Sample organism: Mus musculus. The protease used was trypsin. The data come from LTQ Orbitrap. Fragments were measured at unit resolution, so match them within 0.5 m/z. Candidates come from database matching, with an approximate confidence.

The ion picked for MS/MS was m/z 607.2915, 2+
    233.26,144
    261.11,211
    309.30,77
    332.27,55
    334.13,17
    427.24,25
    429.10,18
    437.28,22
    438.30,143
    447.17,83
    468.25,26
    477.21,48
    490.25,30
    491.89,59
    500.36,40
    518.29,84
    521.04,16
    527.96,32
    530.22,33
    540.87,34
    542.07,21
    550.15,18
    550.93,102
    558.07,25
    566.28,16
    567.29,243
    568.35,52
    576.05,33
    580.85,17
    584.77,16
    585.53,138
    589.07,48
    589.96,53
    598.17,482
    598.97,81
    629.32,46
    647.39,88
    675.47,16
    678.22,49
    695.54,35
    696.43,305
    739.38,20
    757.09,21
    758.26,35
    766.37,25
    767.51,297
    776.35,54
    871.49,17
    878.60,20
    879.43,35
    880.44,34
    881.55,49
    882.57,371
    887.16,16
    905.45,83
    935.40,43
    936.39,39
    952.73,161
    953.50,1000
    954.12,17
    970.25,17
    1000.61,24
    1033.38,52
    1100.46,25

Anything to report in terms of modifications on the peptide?
Yes, as follows: a heavy SILAC label on R10.

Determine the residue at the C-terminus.
Residue: arginine (R).

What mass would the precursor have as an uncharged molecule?
That works out to 1212.568 Da: (m/z − 1.00728) × 2.

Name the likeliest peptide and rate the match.
LFADAEEEQR[Label:13C(6)] 0.99

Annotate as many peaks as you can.
233.26	a2
261.11	b2
309.30	y2
332.27	b3
438.30	y3
447.17	b4
500.36	b5-H2O
518.29	b5
550.93	y9^2
567.29	y4
568.35	y4 iso1
598.17	precursor-H2O^2
629.32	b6-H2O
647.39	b6
696.43	y5
767.51	y6
776.35	b7
882.57	y7
905.45	b8
935.40	y8-H2O
953.50	y8
1033.38	b9
1100.46	y9

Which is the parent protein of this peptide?
Vesicle-fusing ATPase (Nsf, P46460), residues 305 to 314.

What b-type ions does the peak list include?
b2, b3, b4, b5, b6, b7, b8 and b9.

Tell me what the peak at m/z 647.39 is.
m/z 647.39, ion b6, the first 6 residues (LFADAE), charge 1+.